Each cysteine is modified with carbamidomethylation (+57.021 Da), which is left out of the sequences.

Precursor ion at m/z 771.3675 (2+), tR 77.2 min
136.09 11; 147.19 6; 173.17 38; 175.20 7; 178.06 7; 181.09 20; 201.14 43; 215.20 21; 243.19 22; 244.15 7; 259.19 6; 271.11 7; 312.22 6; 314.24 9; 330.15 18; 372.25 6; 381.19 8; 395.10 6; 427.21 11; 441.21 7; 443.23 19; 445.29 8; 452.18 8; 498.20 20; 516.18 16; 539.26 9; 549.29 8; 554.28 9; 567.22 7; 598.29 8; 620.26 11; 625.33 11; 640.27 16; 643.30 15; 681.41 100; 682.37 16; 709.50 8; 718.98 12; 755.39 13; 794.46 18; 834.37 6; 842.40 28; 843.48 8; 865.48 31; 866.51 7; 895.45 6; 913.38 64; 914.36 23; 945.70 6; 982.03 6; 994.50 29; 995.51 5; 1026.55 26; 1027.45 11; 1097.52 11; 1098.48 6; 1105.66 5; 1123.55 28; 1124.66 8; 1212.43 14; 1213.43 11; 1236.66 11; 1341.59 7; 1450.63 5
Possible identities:
1. SLEDAIASDTSGTFK [0.99]
Modifications: none | Molecular formula: C65H104N16O27 | Calculated mass: 1540.7257 Da | Precursor error: -3.4 ppm | Matched intensity: 47% | Bonds covered: 12 of 14 | Protein: Annexin (anxa6, A8KBY8)
Annotation: 913.38 y9 | 201.14 b2 | 173.17 a2 | 842.40 y8 | 1026.55 y10 | 914.36 y9 iso1 | 498.20 b5-H2O | 330.15 b3 | 516.18 b5 | 640.27 y6 | 1212.43 y12 | 755.39 y7 | 718.98 y14-H2O²⁺ | 427.21 b4-H2O | 1213.43 y12 iso1 | 1097.52 y11 | 1027.45 y10 iso1 | 539.26 y5 | 452.18 y4 | 549.29 y11²⁺ | 843.48 y8 iso1 | 445.29 b4 | 1341.59 y13 | 312.22 b3-H2O | 395.10 y3 | 1098.48 y11 iso1 | 895.45 y9-H2O | 147.19 y1

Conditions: The sample comes from Danio rerio. Sample conditions: material: extracellular vesicles. Cleavage enzyme: trypsin. These are HCD spectra acquired on LTQ Orbitrap. Fragment tolerance: 0.5 m/z.